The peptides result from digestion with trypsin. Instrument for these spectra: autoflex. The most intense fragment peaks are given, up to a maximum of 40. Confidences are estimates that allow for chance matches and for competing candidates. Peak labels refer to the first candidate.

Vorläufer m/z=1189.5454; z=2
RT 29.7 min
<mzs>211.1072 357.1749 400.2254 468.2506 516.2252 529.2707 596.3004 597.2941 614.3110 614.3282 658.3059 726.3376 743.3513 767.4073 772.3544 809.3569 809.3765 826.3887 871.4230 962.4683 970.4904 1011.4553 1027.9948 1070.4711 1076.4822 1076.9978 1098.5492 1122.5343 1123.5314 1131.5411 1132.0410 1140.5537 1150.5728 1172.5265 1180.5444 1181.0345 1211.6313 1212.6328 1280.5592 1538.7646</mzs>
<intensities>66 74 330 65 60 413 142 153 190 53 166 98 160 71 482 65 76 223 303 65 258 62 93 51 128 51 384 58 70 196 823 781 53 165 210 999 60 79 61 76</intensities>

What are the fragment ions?
y3 = 400.2254, y4 = 529.2707, y5 = 658.3059, y6 = 772.3544, y7 = 871.4230, y8 = 970.4904, y9 = 1098.5492, y10 = 1211.6313, y16++ = 1011.4553, b3 = 357.1749, b5 = 614.3110, b6 = 743.3513, y13-H2O++ = 809.3569, y16-H3PO4++ = 962.4683, b2-NH3 = 211.1072, b5-H2O = 596.3004, b7-H3PO4 = 826.3887, precursor-H3PO4++ = 1140.5537, precursor-H2O++ = 1180.5444, precursor-NH3++ = 1181.0345, internal-EKEE = 516.2252, y10 isotope = 1212.6328

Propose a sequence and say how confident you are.
QVEKEET[+79.9663]NEIQVVNEEPQR, confident

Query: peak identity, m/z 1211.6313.
The ion y10 gives the peak at m/z 1211.6313; it corresponds to the last 10 residues (IQVVNEEPQR), charge 1+.